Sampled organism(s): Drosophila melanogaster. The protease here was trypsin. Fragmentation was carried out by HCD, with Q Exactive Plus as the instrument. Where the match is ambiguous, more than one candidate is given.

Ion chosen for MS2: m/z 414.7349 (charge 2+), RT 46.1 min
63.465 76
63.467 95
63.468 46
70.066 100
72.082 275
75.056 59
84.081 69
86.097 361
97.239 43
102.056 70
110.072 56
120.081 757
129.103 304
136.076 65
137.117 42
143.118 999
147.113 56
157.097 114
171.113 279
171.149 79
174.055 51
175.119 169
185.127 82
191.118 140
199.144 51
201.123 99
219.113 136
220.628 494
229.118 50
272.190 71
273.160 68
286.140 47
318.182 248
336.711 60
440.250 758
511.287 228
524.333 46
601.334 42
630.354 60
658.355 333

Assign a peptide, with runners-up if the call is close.
1. GIFAPGTR[Label:13C(6)15N(4)] (0.95)

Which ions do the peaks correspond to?
70.066 = imm. P | 86.097 = imm. L/I | 120.081 = imm. F | 143.118 = a2 | 171.113 = b2 | 185.127 = y1 | 191.118 = int FA-CO | 219.113 = int FA | 220.628 = y4(2+) | 318.182 = b3 | 440.250 = y4 | 511.287 = y5 | 658.355 = y6

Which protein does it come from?
RNA-binding protein Pasilla (ps, A0A0B4KGY6), residues 731 to 738 (not unique: other genes encoding it, 1).